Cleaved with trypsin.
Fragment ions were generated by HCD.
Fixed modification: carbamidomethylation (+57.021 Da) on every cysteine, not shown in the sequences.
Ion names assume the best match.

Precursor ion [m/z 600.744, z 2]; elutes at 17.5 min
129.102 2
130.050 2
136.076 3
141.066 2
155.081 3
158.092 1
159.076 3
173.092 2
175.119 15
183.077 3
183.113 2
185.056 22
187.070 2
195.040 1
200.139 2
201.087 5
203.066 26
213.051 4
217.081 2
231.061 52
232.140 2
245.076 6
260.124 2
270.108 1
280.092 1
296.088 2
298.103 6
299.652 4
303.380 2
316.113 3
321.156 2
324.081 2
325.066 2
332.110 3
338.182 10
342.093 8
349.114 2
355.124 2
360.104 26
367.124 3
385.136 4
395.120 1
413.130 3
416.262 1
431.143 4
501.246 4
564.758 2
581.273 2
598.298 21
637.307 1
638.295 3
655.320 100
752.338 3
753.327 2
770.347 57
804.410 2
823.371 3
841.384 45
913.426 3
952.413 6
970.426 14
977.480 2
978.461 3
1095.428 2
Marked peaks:
- y1, 175.119
- y2, 338.182
- y3, 501.246
- y4, 598.298
- y5, 655.320
- y6, 770.347
- y7, 841.384
- y8, 970.426
- b2, 231.061
- b3, 360.104
- b4, 431.143
- y1-NH3, 158.092
- y2-NH3, 321.156
- y4-NH3, 581.273
- y5-NH3, 638.295
- y6-H2O, 752.338
- y6-NH3, 753.327
- y7-H2O, 823.371
- y8-H2O, 952.413
- b2-H2O, 213.051
- b3-H2O, 342.093
- b4-H2O, 413.130
- a2, 203.066
- a3, 332.110
- internal GP, 155.081
- internal AD-CO, 159.076
- internal EA-CO, 173.092
- internal EA-H2O, 183.077
- internal AD, 187.070
- internal EA, 201.087
- internal DE-CO, 217.081
- internal DE, 245.076
- internal DGP, 270.108
- internal DEA-H2O, 298.103
- internal DEA, 316.113
- Y immonium, 136.076
Peptide candidates:
#1 DDEADGPYYR: 99%
PTMs: none
Formula: C51H69N13O21
Monoisotopic mass: 1199.4731 Da
Intensity explained: 85%
Bonds covered: 8 of 9
Peptide ends: one end was not made by the enzyme